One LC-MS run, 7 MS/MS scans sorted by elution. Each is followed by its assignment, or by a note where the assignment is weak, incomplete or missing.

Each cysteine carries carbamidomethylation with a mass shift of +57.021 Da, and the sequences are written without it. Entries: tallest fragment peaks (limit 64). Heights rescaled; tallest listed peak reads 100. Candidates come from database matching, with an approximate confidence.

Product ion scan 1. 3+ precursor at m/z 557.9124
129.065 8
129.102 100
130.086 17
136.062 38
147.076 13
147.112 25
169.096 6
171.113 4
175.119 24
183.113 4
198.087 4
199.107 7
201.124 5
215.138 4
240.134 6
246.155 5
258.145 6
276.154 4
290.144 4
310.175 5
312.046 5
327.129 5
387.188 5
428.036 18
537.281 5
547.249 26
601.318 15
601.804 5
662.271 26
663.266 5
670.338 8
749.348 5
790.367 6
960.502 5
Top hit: S[+79.9663]SSQELGLKDQEDR, very low, 35% / SS[+79.9663]SQELGLKDQEDR, very low, 35% / SSS[+79.9663]QELGLKDQEDR, very low, 30%
Ions assigned, assuming the first:
m/z 175.119: y1
m/z 290.144: y2
m/z 537.281: y9++
m/z 547.249: y4
m/z 601.804: y10++
m/z 662.271: y5
m/z 790.367: y6

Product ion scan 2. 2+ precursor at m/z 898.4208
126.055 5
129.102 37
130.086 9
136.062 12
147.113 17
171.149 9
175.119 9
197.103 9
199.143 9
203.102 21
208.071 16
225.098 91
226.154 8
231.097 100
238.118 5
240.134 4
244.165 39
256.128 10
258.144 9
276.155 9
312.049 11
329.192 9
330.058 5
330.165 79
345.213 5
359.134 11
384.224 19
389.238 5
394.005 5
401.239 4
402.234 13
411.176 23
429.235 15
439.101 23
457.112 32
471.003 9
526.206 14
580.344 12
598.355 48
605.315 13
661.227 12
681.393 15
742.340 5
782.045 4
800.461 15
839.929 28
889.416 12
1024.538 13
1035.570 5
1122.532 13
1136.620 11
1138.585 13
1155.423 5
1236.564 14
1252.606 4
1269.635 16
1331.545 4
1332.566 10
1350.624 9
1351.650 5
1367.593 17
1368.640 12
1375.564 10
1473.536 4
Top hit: TEVVMNSQQT[+79.9663]PVGTPK, high, 99%
Ions assigned:
m/z 129.102: y1-H2O
m/z 130.086: y1-NH3
m/z 147.113: y1
m/z 171.149: int. VV-CO
m/z 199.143: int. VV
m/z 203.102: a2
m/z 226.154: y2-H2O
m/z 231.097: b2
m/z 238.118: int. GTP-H2O
m/z 240.134: int. VGT-H2O
m/z 244.165: y2
m/z 256.128: int. GTP
m/z 258.144: int. VGT
m/z 330.165: b3
m/z 345.213: y3
m/z 384.224: y4-H2O
m/z 401.239: a4
m/z 402.234: y4
m/z 429.235: b4
m/z 580.344: y6-H2O
m/z 598.355: y6
m/z 681.393: y7-H3PO4
m/z 1024.538: y10-H3PO4
m/z 1138.585: y11-H3PO4
m/z 1236.564: y11
m/z 1367.593: y12

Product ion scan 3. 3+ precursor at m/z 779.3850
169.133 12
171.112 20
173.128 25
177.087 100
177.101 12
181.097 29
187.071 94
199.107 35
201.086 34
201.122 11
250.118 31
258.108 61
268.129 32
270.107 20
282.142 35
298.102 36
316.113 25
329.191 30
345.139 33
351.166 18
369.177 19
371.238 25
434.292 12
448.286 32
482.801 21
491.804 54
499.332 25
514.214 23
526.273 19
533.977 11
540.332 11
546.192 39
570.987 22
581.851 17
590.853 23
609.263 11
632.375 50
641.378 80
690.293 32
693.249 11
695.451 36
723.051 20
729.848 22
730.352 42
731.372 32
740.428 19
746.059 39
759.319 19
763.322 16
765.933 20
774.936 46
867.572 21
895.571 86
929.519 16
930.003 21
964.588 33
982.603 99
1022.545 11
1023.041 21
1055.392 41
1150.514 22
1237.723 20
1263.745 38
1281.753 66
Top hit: ITRKPVTVSPTTPTS[+79.9663]PTEGEAS, high, 98%
Ions assigned:
m/z 171.112: int. PT-CO
m/z 173.128: int. VT-CO
m/z 177.087: y2
m/z 181.097: int. PT-H2O
m/z 187.071: int. EG
m/z 199.107: int. PT
m/z 201.086: int. EA
m/z 201.122: int. VT
m/z 258.108: int. GEA
m/z 298.102: int. EGE-H2O
m/z 316.113: int. EGE
m/z 345.139: y4-H2O
m/z 371.238: b3
m/z 448.286: b8++
m/z 482.801: b9-H2O++
m/z 491.804: b9++
m/z 499.332: b4
m/z 514.214: int. PTEGE
m/z 540.332: b10++
m/z 581.851: b11-H2O++
m/z 590.853: b11++
m/z 632.375: b12-H2O++
m/z 641.378: b12++
m/z 690.293: y7
m/z 693.249: int. PTS[+79.9663]PTE
m/z 695.451: b6
m/z 740.428: b14++
m/z 759.319: y8-H3PO4
m/z 774.936: b15-H3PO4++
m/z 867.572: a8
m/z 895.571: b8
m/z 964.588: b9-H2O
m/z 982.603: b9
m/z 1055.392: y10
m/z 1263.745: b12-H2O
m/z 1281.753: b12

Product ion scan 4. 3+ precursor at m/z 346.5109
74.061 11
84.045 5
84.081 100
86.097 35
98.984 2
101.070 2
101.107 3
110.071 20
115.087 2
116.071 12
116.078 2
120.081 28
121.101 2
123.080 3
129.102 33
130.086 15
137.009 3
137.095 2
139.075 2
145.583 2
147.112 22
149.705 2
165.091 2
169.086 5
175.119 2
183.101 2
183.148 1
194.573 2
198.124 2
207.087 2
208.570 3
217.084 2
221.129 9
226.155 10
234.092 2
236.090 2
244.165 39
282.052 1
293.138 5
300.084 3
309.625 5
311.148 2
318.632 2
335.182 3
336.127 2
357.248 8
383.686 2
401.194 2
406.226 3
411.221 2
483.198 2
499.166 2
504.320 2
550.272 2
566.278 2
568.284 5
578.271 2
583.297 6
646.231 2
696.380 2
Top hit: KS[+79.9663]HTFLPK, fairly high, 90% / KSHT[+79.9663]FLPK, very low, 5%
Ions assigned, assuming the first:
m/z 74.061: y1++
m/z 84.081: Imm-K-NH3
m/z 86.097: Imm-L/I
m/z 101.107: a1
m/z 110.071: Imm-H
m/z 120.081: Imm-F
m/z 129.102: y1-H2O
m/z 130.086: y1-NH3
m/z 147.112: y1
m/z 198.124: b2-H3PO4
m/z 208.570: b3-NH3++
m/z 217.084: b3++
m/z 226.155: y2-H2O
m/z 244.165: y2
m/z 335.182: b3-H3PO4
m/z 357.248: y3
m/z 406.226: y7-H3PO4++
m/z 504.320: y4
m/z 583.297: b5-H3PO4
m/z 696.380: b6-H3PO4

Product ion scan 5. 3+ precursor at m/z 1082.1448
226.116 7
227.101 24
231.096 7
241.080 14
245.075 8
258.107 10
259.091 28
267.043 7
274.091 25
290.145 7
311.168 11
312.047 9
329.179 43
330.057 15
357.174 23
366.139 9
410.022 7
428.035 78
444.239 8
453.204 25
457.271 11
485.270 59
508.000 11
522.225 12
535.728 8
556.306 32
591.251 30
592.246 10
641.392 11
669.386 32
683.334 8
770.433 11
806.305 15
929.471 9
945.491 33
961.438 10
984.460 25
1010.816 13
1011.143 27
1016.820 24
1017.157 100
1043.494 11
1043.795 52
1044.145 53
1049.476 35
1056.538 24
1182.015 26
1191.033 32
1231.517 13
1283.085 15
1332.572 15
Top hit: KAEGVALTNATGAVESTSQAGDRGS[+79.9663]VSS[+79.9663]YDR, very low, 25% / KAEGVALTNATGAVESTS[+79.9663]QAGDRGSVSS[+79.9663]YDR, very low, 15% / KAEGVALTNATGAVES[+79.9663]TSQAGDRGSVSS[+79.9663]YDR, very low, 15% / KAEGVALTNATGAVESTSQAGDRGSVS[+79.9663]S[+79.9663]YDR, very low, 10%
Ions assigned, assuming the first:
m/z 258.107: int. AEG
m/z 290.145: y2
m/z 311.168: b3-H2O
m/z 329.179: b3
m/z 357.174: int. AEGV
m/z 453.204: y3
m/z 457.271: a5
m/z 485.270: b5
m/z 522.225: y4-H3PO4
m/z 556.306: b6
m/z 641.392: a7
m/z 669.386: b7
m/z 770.433: b8
m/z 806.305: y6
m/z 1049.476: prec-H3PO4+++

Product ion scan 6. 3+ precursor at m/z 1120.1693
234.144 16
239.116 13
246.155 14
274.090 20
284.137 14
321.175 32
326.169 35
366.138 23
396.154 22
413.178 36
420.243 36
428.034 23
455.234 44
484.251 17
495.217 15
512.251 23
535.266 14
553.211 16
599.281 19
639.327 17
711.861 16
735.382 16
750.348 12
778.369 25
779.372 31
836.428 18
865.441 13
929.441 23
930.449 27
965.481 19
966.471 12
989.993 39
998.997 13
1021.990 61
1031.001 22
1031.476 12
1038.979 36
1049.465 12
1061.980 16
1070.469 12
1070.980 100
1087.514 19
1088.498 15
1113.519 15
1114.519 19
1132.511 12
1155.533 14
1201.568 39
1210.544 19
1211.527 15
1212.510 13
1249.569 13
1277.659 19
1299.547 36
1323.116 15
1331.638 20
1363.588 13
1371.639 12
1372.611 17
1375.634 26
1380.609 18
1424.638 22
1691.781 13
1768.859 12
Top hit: WPEVSPEDTQSLSLSEES[+79.9663]PSKETSLDVSSK, medium, 70% / WPEVSPEDTQSLSLS[+79.9663]EESPSKETSLDVSSK, very low, 10%
Ions assigned, assuming the first:
m/z 234.144: y2
m/z 284.137: b2
m/z 321.175: y3
m/z 326.169: int. PEV
m/z 413.178: b3
m/z 420.243: y4
m/z 484.251: a4
m/z 512.251: b4
m/z 535.266: y5
m/z 599.281: b5
m/z 639.327: y12++
m/z 735.382: y7
m/z 836.428: y8
m/z 965.481: y9
m/z 1087.514: prec-H3PO4+++
m/z 1277.659: y12
m/z 1331.638: y25-H3PO4++
m/z 1380.609: y25++
m/z 1691.781: y16-H3PO4

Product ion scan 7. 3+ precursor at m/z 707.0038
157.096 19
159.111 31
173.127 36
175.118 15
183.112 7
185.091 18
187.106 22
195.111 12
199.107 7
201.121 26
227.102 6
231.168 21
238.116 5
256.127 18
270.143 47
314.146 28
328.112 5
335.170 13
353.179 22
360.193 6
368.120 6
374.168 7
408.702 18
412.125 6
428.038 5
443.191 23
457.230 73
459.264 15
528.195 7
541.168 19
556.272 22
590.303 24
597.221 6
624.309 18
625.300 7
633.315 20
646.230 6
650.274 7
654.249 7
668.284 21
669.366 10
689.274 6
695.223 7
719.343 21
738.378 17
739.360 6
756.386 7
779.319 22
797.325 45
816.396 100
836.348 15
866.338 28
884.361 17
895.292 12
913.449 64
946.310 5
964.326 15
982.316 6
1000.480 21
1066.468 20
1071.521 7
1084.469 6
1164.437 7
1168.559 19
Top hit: S[+79.9663]PFEIISPPASPPEMVGQR, high, 99%
Ions assigned:
m/z 157.096: int. VG
m/z 173.127: int. IS-CO
m/z 175.118: y1
m/z 183.112: int. IS-H2O
m/z 185.091: int. SP
m/z 195.111: int. PP
m/z 199.107: int. PE-CO
m/z 201.121: int. IS
m/z 227.102: int. PE
m/z 238.116: int. PAS-H2O
m/z 256.127: int. PAS
m/z 314.146: b3-H3PO4
m/z 353.179: int. SPPA
m/z 360.193: y3
m/z 374.168: int. PFE
m/z 408.702: y7++
m/z 412.125: b3
m/z 443.191: b4-H3PO4
m/z 457.230: y8++
m/z 459.264: y4
m/z 541.168: b4
m/z 556.272: b5-H3PO4
m/z 590.303: y5
m/z 624.309: y12-H2O++
m/z 633.315: y12++
m/z 654.249: b5
m/z 719.343: y6
m/z 756.386: b7-H3PO4
m/z 816.396: y7
m/z 836.348: b7-H2O
m/z 913.449: y8
m/z 1000.480: y9
m/z 1071.521: y10
m/z 1168.559: y11

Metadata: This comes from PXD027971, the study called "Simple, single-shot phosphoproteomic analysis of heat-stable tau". The study covers Macaca mulatta and Rattus norvegicus. The sample: material: dorsolateral prefrontal cortex; time: 28.6 years of age; age group: aged; extract: heat-stable fraction, TiO2 phosphopeptide enrichment. Proteins were cut into peptides with trypsin. Instrument used: Q Exactive.